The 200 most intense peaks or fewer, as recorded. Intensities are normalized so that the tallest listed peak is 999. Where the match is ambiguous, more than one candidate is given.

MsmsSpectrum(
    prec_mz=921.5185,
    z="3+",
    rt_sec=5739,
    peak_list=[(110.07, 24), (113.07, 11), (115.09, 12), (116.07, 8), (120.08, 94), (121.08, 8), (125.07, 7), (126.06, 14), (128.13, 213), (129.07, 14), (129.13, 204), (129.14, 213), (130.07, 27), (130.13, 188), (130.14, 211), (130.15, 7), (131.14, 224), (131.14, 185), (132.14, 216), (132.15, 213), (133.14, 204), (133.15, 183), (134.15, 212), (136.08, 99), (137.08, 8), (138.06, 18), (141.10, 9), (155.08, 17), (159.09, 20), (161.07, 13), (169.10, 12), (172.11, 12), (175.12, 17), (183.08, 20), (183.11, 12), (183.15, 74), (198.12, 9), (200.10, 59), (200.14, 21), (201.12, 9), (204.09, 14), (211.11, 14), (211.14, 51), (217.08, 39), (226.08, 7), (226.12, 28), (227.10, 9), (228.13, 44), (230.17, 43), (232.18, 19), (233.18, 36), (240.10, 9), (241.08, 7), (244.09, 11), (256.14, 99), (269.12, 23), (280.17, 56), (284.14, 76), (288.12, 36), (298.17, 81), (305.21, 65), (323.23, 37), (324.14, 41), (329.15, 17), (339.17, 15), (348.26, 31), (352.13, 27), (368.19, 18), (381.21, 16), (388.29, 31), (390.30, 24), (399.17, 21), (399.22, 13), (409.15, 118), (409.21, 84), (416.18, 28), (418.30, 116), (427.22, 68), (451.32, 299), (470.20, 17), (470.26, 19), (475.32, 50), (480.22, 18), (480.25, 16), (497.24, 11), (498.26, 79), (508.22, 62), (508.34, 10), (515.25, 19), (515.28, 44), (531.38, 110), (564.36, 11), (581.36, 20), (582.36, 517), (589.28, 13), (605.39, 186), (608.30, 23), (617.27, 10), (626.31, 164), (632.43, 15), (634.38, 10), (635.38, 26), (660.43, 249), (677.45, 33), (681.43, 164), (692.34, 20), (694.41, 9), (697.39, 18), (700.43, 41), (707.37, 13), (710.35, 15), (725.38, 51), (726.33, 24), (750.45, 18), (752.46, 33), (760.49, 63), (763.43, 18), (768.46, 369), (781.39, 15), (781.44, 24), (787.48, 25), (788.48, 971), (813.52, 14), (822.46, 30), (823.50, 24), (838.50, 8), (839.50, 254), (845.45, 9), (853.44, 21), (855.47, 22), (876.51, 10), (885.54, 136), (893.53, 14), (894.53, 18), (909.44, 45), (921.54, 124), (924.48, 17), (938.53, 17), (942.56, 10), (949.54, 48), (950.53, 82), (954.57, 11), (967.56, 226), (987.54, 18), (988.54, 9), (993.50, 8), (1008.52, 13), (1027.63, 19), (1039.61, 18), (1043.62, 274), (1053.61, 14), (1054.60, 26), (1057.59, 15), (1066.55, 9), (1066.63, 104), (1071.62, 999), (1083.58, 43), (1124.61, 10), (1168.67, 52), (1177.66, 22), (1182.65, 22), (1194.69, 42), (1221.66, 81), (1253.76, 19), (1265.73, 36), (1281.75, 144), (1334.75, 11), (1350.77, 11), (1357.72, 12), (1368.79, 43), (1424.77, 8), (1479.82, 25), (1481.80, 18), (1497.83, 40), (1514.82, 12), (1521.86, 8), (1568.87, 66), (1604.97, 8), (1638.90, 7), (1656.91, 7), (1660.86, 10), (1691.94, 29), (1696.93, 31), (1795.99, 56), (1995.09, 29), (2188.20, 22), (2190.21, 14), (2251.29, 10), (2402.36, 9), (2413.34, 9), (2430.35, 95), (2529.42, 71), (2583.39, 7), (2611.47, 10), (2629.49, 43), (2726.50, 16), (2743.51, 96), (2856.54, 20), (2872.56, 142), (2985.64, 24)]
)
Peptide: (+304.21)-LLEQPWPLSEAQVQASVMK(+304.21) - 0.99
Mods: a TMTpro tag on the N-terminus and a TMTpro tag on K19 | Monoisotopic mass: 2761.5334 Da | Explained intensity: 74% | Cleavages seen: 18 of 18 | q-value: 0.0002
Fragment assignments:
- 128.13: reporter ion
- 129.13: reporter ion
- 129.14: reporter ion
- 130.13: reporter ion
- 130.14: reporter ion
- 130.15: reporter ion
- 131.14: reporter ion
- 131.14: reporter ion
- 132.14: reporter ion
- 132.15: reporter ion
- 133.14: reporter ion
- 133.15: reporter ion
- 134.15: reporter ion
- 159.09: imm W
- 172.11: int AQ-CO
- 183.11: int LS-H2O
- 183.15: int PL-CO
- 198.12: int QP-CO
- 200.10: int AQ
- 200.14: int QV-CO
- 201.12: int LS
- 211.14: int PL
- 217.08: int SE
- 226.12: int QP
- 228.13: int QV
- 256.14: int PW-CO
- 280.17: int PLS-H2O
- 284.14: int PW
- 288.12: int SEA
- 298.17: int PLS
- 305.21: cleaved tag
- 329.15: int EAQ
- 390.30: a1
- 416.18: int SEAQ
- 418.30: b1
- 427.22: int PLSE
- 451.32: y1
- 498.26: int PLSEA
- 531.38: b2
- 582.36: y2
- 626.31: int PLSEAQ
- 632.43: a3
- 660.43: b3
- 681.43: y3
- 710.35: int PWPLSE
- 750.45: y4-H2O
- 760.49: a4
- 768.46: y4
- 788.48: b4
- 839.50: y5
- 885.54: b5
- 949.54: y6-H2O
- 950.53: y6-NH3
- 967.56: y6
- 1043.62: a6
- 1053.61: b6-H2O
- 1054.60: b6-NH3
- 1066.63: y7
- 1071.62: b6
- 1168.67: b7
- 1177.66: y8-NH3
- 1194.69: y8
- 1253.76: a8
- 1265.73: y9
- 1281.75: b8
- 1350.77: b9-H2O
- 1368.79: b9
- 1479.82: b10-H2O
- 1481.80: y11
- 1497.83: b10
- 1568.87: b11
- 1691.94: y13
- 1696.93: b12
- 1795.99: b13
- 1995.09: b15

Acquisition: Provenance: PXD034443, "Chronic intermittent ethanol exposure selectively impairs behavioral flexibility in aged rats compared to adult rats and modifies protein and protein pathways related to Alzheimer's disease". Species sampled: Rattus norvegicus. Experimental condition: material: hippocampus; time: aged (70 weeks old at start); tmt mix: ethanol gavage and water gavage rats; fraction: 10. Peptides were produced with trypsin as the protease. The data come from Q Exactive HF.